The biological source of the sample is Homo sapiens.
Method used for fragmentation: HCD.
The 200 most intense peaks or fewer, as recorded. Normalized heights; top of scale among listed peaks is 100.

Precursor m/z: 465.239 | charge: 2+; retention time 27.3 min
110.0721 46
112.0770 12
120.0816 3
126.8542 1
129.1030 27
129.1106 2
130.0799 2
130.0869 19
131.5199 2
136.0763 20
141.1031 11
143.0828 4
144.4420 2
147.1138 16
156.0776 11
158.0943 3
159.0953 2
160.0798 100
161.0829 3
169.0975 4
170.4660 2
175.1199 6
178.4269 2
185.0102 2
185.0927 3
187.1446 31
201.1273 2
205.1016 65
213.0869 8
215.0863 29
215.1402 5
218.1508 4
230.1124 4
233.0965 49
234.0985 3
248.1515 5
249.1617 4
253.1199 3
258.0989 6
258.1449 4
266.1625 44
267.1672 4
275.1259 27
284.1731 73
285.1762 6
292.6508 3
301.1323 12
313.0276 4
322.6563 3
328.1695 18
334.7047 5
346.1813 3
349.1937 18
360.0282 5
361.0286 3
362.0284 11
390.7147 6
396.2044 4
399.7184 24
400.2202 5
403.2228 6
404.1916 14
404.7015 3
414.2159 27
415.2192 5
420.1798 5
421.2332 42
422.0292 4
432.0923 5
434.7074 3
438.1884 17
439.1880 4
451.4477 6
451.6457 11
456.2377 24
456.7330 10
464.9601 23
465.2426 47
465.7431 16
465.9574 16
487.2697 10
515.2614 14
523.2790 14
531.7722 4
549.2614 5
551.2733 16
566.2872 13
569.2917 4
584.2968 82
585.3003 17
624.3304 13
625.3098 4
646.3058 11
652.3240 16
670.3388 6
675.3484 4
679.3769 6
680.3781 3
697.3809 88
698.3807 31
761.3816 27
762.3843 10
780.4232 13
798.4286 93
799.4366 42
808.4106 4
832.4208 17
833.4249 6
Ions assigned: y1 at 147.1138, y2 at 284.1731, y3 at 421.2332, y4 at 584.2968, y4++ at 292.6508, y5 at 697.3809, y5++ at 349.1937, y6 at 798.4286, y6++ at 399.7184, b2 at 233.0965, b3 at 346.1813, b5 at 646.3058, y1-H2O at 129.1030, y1-NH3 at 130.0869, y2-H2O at 266.1625, y3-H2O at 403.2228, y4-H2O at 566.2872, y6-H2O at 780.4232, y6-H2O++ at 390.7147, b2-H2O at 215.0863, b3-H2O at 328.1695, a2 at 205.1016, parent-H2O++ at 456.2377, parent++ at 465.2426, int. TI-CO at 187.1446, int. TI at 215.1402, int. HH at 275.1259, int. YH at 301.1323, int. IYH at 414.2159, int. YHH at 438.1884, int. TIYH at 515.2614, int. IYHH at 551.2733, imm(H) at 110.0721, imm(Y) at 136.0763, b2 iso1 at 234.0985, y2-H2O iso1 at 267.1672, y2 iso1 at 285.1762, y6++ iso1 at 400.2202, int. IYH iso1 at 415.2192, int. YHH iso1 at 439.1880, parent++ iso1 at 465.7431, y4 iso1 at 585.3003, y5 iso1 at 698.3807, y6 iso1 at 799.4366
Best hit: MTIYHHK - near certain, 99%
Modifications: none
Chemical formula: C42H64N12O10S
Share of listed intensity explained: 70%
Backbone bonds with an ion: 6 of 6
Protein match: Isopentenyl-diphosphate delta-isomerase 2 (IDI2, Q9BXS1)
Taxon: Homo sapiens
Measured neutral mass: 928.463 Da
Stretches of unproven order: none